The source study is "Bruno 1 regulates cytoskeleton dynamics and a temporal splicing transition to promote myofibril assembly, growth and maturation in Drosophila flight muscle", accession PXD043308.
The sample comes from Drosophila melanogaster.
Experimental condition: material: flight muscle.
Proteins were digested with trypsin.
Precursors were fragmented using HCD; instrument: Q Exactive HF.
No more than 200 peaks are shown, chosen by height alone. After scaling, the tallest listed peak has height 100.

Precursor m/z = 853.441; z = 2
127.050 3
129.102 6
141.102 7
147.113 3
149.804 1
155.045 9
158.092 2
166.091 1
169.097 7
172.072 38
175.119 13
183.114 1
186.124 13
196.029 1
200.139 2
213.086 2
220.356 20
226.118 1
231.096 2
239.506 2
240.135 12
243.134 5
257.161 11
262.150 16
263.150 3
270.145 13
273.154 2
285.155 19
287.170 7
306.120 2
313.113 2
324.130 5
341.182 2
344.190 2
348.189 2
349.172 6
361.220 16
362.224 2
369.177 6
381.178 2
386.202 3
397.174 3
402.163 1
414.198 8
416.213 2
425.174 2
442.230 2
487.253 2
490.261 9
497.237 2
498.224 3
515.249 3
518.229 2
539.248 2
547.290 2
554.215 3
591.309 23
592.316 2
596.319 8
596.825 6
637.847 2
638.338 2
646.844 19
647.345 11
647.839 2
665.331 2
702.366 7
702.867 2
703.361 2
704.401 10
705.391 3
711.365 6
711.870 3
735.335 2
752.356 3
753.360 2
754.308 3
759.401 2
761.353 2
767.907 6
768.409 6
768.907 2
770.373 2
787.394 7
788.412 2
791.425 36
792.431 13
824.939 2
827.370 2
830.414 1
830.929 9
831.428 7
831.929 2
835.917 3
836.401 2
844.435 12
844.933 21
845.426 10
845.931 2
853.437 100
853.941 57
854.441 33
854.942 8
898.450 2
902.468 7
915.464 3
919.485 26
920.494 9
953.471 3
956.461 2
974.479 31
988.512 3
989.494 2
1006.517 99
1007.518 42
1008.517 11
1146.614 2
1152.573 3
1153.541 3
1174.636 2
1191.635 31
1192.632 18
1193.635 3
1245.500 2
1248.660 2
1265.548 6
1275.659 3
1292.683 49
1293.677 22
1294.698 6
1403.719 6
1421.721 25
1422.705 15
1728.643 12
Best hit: GNIETK(+57.02)SQSLTEVSR (0.90)
Modified residues: carbamidomethylation on K6; Theoretical neutral mass: 1704.8642 Da; Order not shown by the fragments: G1-N2
Matched peaks:
ion	m/z
y(1)+	175.119
y(2)+	262.150
y(3)+	361.220
y(4)+	490.261
y(5)+	591.309
y(6)+	704.401
y(7)+	791.425
y(8)+	919.485
y(9)+	1006.517
y(10)+	1191.635
y(10)++	596.319
y(11)+	1292.683
y(11)++	646.844
y(12)+	1421.721
y(12)++	711.365
y(13)++	767.907
b(2)+	172.072
b(3)+	285.155
b(4)+	414.198
b(5)+	515.249
b(7)+	787.394
y(1)-NH3+	158.092
y(3)-NH3+	344.190
y(9)-H2O+	988.512
y(9)-NH3+	989.494
y(11)-NH3+	1275.659
y(12)-H2O+	1403.719
y(12)-H2O++	702.366
y(13)-NH3++	759.401
b(2)-NH3+	155.045
b(4)-NH3+	397.174
b(5)-H2O+	497.237
b(5)-NH3+	498.224
b(7)-NH3+	770.373
a(3)+	257.161
a(4)+	386.202
a(5)+	487.253
precursor-H2O++	844.435
precursor-NH3++	844.933
precursor++	853.437
int. ET-H2O	213.086
int. ET	231.096
int. IE	243.134
int. K(+57.02)S	273.154
int. TK(+57.02)	287.170
int. ETK(+57.02)	416.213
y(3)+ iso1	362.224
y(5)+ iso1	592.316
y(10)++ iso1	596.825
y(11)++ iso1	647.345
y(12)-H2O++ iso1	702.867
y(12)++ iso1	711.870
y(13)++ iso1	768.409
y(13)++ iso2	768.907
y(7)+ iso1	792.431
precursor++ iso1	853.941
precursor++ iso2	854.441
precursor++ iso3	854.942
y(8)+ iso1	920.494
y(9)+ iso1	1007.518
y(9)+ iso2	1008.517
y(10)+ iso1	1192.632
y(10)+ iso2	1193.635
y(11)+ iso1	1293.677